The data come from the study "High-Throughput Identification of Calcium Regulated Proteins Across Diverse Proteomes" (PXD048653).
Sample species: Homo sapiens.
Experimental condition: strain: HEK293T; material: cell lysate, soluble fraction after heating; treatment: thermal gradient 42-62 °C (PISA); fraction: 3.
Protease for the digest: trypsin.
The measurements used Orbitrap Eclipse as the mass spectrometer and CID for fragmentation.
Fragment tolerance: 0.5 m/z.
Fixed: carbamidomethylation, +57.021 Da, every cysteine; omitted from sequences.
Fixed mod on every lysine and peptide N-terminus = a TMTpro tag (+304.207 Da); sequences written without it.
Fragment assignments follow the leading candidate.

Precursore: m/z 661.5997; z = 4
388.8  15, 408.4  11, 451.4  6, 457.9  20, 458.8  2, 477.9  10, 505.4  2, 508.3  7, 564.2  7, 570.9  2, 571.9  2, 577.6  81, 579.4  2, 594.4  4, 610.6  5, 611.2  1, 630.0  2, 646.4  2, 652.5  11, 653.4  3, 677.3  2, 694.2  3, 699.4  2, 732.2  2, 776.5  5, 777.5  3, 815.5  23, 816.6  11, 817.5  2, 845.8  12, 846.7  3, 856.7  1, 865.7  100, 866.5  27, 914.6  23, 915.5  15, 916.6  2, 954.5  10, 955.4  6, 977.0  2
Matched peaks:
ion	m/z
y(8)	954.5
y(8)^2	477.9
y(9)^2	694.2
y(12)^2	865.7
y(12)^3	577.6
y(13)^3	610.6
b(2)	505.4
b(3)	652.5
b(4)	815.5
b(4)^2	408.4
b(5)	914.6
b(5)^2	457.9
b(9)^2	845.8
b(3) 13C	653.4
b(4) 13C	816.6
b(5) 13C	915.5
y(8) 13C	955.4
Top candidate: SIFYVPDMKPSM[Oxidation]FDVSR, probable
Elemental formula: C108[13C]14H189N23[15N]4O33S2
Monoisotopic mass: 2642.3734 Da
Precursor error: -1.4 ppm
Matched intensity: 77%
Cleavages seen: 6 of 16
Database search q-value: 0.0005
From protein: Heat shock protein 75 kDa, mitochondrial (TRAP1, Q12931)
Location: 341-357